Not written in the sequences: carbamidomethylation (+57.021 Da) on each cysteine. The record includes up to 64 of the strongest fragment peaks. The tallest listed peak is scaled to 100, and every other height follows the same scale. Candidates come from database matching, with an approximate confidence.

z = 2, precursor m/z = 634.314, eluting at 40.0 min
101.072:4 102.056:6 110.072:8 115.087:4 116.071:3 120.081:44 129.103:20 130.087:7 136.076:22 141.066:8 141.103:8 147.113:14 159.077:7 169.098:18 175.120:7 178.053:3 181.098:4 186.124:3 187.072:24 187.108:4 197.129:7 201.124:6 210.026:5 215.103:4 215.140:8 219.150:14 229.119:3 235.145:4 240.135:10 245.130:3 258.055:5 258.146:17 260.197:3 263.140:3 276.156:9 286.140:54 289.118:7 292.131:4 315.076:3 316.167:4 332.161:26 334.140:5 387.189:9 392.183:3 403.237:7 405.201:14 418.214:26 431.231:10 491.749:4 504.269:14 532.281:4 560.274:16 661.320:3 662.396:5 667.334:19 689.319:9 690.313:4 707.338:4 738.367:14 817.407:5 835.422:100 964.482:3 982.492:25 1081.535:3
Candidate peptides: {"ADVFPAYVEEK": "99%"}
Intensity explained: 81% | Bond coverage: 9 of 10 | Observed mass: 1266.613 Da | Residues the ladder does not order: A1-D2
Fragment ions: imm. E (102.056) | imm. F (120.081) | y1-H2O (129.103) | y1-NH3 (130.087) | imm. Y (136.076) | internal-PA-CO (141.103) | y1 (147.113) | a2 (159.077) | internal-PA (169.098) | b2 (187.072) | internal-DV-CO (187.108) | internal-VE-CO (201.124) | internal-DV (215.103) | internal-VE (229.119) | internal-YV-CO (235.145) | internal-FP (245.130) | a3 (258.146) | internal-YV (263.140) | y2 (276.156) | b3 (286.140) | internal-FPA (316.167) | internal-PAY (332.161) | y3-H2O (387.189) | internal-YVE (392.183) | y3 (405.201) | y7 2+ (418.214) | internal-PAYV (431.231) | y8 2+ (491.749) | y4 (504.269) | y9-H2O 2+ (532.281) | internal-PAYVE (560.274) | y5 (667.334) | internal-PAYVEE (689.319) | y6 (738.367) | y7-H2O (817.407) | y7 (835.422) | y8-H2O (964.482) | y8 (982.492)

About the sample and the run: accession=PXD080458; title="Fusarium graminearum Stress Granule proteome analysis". Biological source: Fusarium graminearum. Sample conditions: extract: stress granule-enriched fraction. Digestion of the proteins employed trypsin. MS used: Q Exactive.